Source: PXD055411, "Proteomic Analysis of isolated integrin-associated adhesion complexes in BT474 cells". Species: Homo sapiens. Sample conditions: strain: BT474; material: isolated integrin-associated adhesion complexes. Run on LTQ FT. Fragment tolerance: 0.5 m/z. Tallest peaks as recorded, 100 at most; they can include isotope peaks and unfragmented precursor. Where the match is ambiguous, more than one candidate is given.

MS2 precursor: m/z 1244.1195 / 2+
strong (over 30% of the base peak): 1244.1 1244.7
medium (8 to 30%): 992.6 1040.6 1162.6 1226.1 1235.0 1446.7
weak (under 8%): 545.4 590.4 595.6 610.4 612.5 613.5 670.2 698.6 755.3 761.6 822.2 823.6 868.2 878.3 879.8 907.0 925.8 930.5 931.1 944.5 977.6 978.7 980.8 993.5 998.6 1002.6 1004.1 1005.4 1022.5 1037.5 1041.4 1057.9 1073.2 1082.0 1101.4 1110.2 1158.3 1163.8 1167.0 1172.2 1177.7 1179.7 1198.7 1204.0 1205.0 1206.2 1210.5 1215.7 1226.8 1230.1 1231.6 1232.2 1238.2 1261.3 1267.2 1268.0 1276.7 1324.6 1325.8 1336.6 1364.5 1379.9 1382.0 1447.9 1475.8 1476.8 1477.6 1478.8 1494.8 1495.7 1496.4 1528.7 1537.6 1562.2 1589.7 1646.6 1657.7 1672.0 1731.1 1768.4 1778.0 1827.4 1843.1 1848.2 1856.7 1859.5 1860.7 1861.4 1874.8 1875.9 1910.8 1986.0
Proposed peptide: GP[Oxidation]P[Oxidation]GSAGAPGK[Oxidation]DGLNGLP[Oxidation]GPIGPP[Oxidation]GP[Oxidation]R with an M+1 precursor
Assignment confidence: toss-up, 55%
Competing matches: GP[Oxidation]P[Oxidation]GSAGAPGK[Oxidation]DGLNGLP[Oxidation]GPIGP[Oxidation]PGP[Oxidation]R with an M+1 precursor, long shot, 10%; GP[Oxidation]P[Oxidation]GSAGAPGK[Oxidation]DGLNGLP[Oxidation]GPIGP[Oxidation]P[Oxidation]GPR with an M+1 precursor, long shot, 10%
Same sequence; the site is what is uncertain.
Peak identities (best match): y6 (612.5) | y10 (992.6) | y12 (1162.6) | y13 (1276.7) | y15 (1446.7) | y19^2+ (930.5) | b12 (1040.6) | b14 (1210.5) | b15 (1324.6) | b17 (1494.8) | b21 (1874.8) | y19-NH3 (1843.1) | b12-H2O (1022.5) | b17-H2O (1476.8) | b17-NH3 (1477.6) | b18-H2O (1589.7) | precursor-H2O^2+ (1235.0) | y6 isotope (613.5) | y10 isotope (993.5) | b12 isotope (1041.4) | y15 isotope (1447.9) | b17 isotope (1495.7) | b21 isotope (1875.9)